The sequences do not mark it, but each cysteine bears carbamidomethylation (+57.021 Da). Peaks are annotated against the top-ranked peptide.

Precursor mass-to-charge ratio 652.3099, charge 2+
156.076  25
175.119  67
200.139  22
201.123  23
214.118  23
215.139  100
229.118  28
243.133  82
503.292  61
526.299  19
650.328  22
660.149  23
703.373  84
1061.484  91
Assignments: 175.119 y1, 503.292 y4, 703.373 y6, 1061.484 y9, 243.133 b2, 215.139 a2
Top hit: LEDDQAESQLR
Confidence: highly likely, 90%
Also possible: none found
Modifications: none
From protein: Glycolipid-binding domain-containing protein (PA1994, Q9I2B5)
Taxon: Pseudomonas aeruginosa
Neutral mass: 1302.605 Da
Stretches of unproven order: L1-E2, D3-Q5, A6-E7, S8-L10

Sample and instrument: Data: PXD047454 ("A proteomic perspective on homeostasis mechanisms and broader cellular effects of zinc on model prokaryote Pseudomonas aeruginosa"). Source species: Pseudomonas aeruginosa PAO1. Conditions of this sample: material: cells; medium: M9 minimal medium; time: 16 h (mid-log phase). Proteins were subjected to digestion with trypsin. Acquisition was done on Q Exactive.